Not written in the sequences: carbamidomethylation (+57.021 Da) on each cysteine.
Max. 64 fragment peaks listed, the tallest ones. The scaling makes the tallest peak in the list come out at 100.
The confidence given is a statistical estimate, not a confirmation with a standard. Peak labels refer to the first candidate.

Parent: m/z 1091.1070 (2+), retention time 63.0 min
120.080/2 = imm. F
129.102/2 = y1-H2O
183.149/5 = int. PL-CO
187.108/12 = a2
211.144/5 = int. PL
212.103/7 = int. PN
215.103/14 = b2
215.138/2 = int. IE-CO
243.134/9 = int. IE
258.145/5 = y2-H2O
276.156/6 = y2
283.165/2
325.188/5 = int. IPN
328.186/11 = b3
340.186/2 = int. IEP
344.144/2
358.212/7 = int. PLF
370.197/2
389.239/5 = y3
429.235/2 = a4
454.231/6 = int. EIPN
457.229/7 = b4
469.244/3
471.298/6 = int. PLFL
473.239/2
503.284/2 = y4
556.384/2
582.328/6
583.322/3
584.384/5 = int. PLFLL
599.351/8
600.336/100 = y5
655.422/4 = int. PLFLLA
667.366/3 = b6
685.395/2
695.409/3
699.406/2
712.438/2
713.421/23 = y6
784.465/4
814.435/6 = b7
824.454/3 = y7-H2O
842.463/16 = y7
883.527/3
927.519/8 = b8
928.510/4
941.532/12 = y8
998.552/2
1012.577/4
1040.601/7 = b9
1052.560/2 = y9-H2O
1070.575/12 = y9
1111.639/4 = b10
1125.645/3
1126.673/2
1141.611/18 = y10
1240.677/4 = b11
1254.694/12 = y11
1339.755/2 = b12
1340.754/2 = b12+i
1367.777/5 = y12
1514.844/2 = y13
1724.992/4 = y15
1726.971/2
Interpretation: DVIEPLFLLAEVEIPNIQ[Deamidated]K
Reliability: very strong
Molecular formula: C102H165N21O31
Calculated mass: 2180.1980 Da
Error: +0.6 ppm
Protein: Rho GTPase-activating protein 44 (ARHGAP44, Q17R89)
Residues: 119-137
Organism: Homo sapiens
Residues whose order the peaks leave open: D1-V2, P5-L6, Q18-K19

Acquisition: The sample was sourced from Homo sapiens. Proteins were cut into peptides with trypsin. The experiment used HCD for fragmentation.